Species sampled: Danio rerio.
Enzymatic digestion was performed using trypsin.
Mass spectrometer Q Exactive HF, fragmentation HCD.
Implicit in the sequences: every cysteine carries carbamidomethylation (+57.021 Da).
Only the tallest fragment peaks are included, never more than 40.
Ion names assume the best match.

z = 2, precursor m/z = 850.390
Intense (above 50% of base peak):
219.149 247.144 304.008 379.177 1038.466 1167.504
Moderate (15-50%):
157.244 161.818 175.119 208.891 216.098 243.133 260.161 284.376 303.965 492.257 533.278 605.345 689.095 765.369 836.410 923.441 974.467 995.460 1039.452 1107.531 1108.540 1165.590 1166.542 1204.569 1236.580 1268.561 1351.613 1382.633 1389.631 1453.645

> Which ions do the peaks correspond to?
y(1) +R at 175.119, y(3) +GM[Oxidation] at 379.177, y(4) +L at 492.257, y(5) +L at 605.345, y(6) +C at 765.369, y(7) +A at 836.410, y(8) +S at 923.441, y(9) +D at 1038.466, y(10) +E at 1167.504, y(11) +T at 1268.561, y(13) +AN at 1453.645, b(2) +VF at 247.144, b(5) +ANT at 533.278, y(9)-CH4SO at 974.467, y(11)-CH4SO at 1204.569, a(2) at 219.149, NT internal at 216.098

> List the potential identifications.
VFANTEDSACLLGM[Oxidation]R
Reliability: 0.99